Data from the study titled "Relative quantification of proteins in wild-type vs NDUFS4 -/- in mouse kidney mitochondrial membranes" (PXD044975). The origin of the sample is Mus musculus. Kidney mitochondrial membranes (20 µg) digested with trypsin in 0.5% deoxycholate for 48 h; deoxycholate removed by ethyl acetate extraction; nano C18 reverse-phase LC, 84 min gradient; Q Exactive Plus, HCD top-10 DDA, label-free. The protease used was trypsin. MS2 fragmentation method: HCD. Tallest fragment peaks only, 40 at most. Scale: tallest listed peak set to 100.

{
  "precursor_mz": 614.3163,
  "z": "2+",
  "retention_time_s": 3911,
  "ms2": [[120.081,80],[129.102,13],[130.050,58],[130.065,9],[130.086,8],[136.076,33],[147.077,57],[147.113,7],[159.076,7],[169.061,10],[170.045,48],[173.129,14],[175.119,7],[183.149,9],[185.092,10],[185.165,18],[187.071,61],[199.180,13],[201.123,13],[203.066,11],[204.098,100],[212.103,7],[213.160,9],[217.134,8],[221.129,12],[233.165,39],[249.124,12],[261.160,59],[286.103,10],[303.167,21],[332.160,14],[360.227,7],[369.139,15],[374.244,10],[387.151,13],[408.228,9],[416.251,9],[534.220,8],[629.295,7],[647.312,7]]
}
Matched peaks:
204.098	y2+
120.081	Imm-F
187.071	y2-NH3+
261.160	int. FL
130.050	y1-NH3+
147.077	y1+
233.165	int. FL-CO
303.167	y3+
185.165	int. LV-CO
387.151	b4-H2O+
249.124	int. TF
221.129	int. TF-CO
203.066	b2+
374.244	int. LFL
286.103	b3-H2O+
213.160	int. LV
408.228	int. FLF
416.251	y4+
534.220	b5-H2O+
360.227	int. FLV
Top hit: SDTTFLFLVGQ
Match confidence: very high, 99%
PTMs: none
Chemical formula: C57H86N12O18
Share of listed intensity explained: 70%
Cleavages seen: 5 of 10
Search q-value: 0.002
Observed mass: 1226.618 Da
Termini: one end was not made by the enzyme
Order not fixed by the main ion series: S1-D2, T3-F7